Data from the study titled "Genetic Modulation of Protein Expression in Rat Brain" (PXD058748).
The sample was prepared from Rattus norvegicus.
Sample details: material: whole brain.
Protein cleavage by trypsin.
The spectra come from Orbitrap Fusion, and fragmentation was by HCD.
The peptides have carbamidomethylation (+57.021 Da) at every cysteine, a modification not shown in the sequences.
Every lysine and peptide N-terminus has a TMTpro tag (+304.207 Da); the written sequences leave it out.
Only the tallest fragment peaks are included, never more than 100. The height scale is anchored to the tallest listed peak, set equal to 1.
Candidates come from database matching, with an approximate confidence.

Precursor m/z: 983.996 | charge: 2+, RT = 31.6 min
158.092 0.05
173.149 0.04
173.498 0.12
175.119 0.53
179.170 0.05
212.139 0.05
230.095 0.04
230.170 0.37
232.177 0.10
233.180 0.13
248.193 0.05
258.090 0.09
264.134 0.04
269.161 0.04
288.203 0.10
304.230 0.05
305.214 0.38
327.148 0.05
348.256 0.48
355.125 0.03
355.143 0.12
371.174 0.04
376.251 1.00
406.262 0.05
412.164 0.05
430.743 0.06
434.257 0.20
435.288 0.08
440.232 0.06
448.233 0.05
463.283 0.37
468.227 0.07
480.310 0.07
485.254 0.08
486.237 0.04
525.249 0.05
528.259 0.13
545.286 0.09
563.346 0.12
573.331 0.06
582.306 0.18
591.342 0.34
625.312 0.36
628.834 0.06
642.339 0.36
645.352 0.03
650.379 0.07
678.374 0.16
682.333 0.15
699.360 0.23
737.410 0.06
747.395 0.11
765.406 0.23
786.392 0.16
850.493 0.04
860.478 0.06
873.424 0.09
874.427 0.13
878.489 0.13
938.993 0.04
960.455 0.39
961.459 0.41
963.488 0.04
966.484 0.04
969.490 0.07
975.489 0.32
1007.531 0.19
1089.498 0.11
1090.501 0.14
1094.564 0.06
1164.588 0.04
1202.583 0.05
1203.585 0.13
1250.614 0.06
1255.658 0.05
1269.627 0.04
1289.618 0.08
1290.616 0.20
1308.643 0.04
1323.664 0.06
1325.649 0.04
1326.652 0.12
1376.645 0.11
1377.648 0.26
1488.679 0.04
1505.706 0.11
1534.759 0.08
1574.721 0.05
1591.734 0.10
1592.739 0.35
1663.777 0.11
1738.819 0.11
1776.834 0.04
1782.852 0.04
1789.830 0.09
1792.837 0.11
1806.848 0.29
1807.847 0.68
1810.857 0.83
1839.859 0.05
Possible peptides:
#1 ASQSSLESSSGPPCIR (near certain)
Chemical formula: C74[13C]7H136N22[15N]2O30S
Explained intensity: 58%
Bonds covered: 15 of 15
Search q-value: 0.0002
Neutral mass: 1965.977 Da
Order not fixed by the main ion series: none
Peaks accounted for: 158.092: y1-NH3, 175.119: y1, 230.095: int. PC-CO, 258.090: int. PC, 288.203: y2, 305.214: intact tag, 348.256: a1, 355.143: int. PPC, 371.174: int. PCI, 376.251: b1, 412.164: int. GPPC, 435.288: a2, 448.233: y3, 463.283: b2, 468.227: int. PPCI, 528.259: y4-NH3, 545.286: y4, 563.346: a3, 573.331: b3-H2O, 591.342: b3, 625.312: y5-NH3, 642.339: y5, 650.379: a4, 678.374: b4, 682.333: y6-NH3, 699.360: y6, 737.410: a5, 747.395: b5-H2O, 765.406: b5, 786.392: y7, 850.493: a6, 860.478: b6-H2O, 873.424: y8, 878.489: b6, 960.455: y9, 961.459: y9 iso1, 975.489: parent-NH3 2+, 1007.531: b7, 1089.498: y10, 1090.501: y10 iso1, 1094.564: b8, 1202.583: y11, 1250.614: b10-H2O, 1289.618: y12, 1325.649: b11, 1376.645: y13, 1574.721: y15-NH3, 1591.734: y15